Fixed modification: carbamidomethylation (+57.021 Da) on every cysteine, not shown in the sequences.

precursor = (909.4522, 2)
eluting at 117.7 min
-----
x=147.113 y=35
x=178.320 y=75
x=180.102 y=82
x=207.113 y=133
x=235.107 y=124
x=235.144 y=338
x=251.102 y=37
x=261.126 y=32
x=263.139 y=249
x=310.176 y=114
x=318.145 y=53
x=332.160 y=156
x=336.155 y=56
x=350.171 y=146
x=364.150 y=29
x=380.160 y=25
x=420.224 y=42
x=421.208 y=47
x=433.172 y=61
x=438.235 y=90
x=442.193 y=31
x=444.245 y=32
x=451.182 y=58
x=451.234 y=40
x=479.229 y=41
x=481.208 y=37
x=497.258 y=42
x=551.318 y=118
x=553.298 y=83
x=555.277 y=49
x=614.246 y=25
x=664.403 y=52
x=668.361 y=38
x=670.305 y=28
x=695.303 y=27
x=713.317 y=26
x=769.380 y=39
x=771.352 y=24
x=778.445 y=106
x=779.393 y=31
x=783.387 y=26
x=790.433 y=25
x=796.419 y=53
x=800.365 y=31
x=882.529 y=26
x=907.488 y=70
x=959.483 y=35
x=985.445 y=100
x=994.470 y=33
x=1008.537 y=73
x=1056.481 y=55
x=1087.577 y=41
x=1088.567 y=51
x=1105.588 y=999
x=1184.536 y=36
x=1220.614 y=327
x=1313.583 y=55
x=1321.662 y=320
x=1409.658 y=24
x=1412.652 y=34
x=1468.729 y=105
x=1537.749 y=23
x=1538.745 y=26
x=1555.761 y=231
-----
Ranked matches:
* VYSFTDPTENLLQYK (high, 99%)
Chemical formula: C84H124N18O27; Precursor mass error: +0.8 ppm; Cleavages seen: 13 of 14; Measured neutral mass: 1816.890 Da
Fragment matches:
y1: 147.113
internal SF-CO: 207.113
internal SF: 235.107
a2: 235.144
internal YS: 251.102
b2: 263.139
y2: 310.176
internal SFT-H2O: 318.145
b3-H2O: 332.160
internal SFT: 336.155
b3: 350.171
internal FTD: 364.150
y3-H2O: 420.224
y3-NH3: 421.208
y3: 438.235
internal PTEN: 442.193
internal SFTD: 451.182
b4-H2O: 479.229
y4: 551.318
y9(2+): 553.298
internal PTENL: 555.277
y5: 664.403
internal PTENLL: 668.361
b6-H2O: 695.303
b6: 713.317
y13-H2O(2+): 769.380
y6: 778.445
y7: 907.488
y8: 1008.537
y9-H2O: 1087.577
y9-NH3: 1088.567
y9: 1105.588
y10: 1220.614
y11: 1321.662
y12: 1468.729
y13-H2O: 1537.749
y13-NH3: 1538.745
y13: 1555.761

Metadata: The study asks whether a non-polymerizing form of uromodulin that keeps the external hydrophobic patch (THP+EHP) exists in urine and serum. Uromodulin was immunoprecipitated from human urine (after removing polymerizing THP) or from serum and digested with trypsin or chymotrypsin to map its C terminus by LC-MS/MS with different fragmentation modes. Sample conditions: organism: Homo sapiens; method: Orbitrap Fusion Lumos, trypsin digest, EThcD. Digest: trypsin. Frag. method: HCD.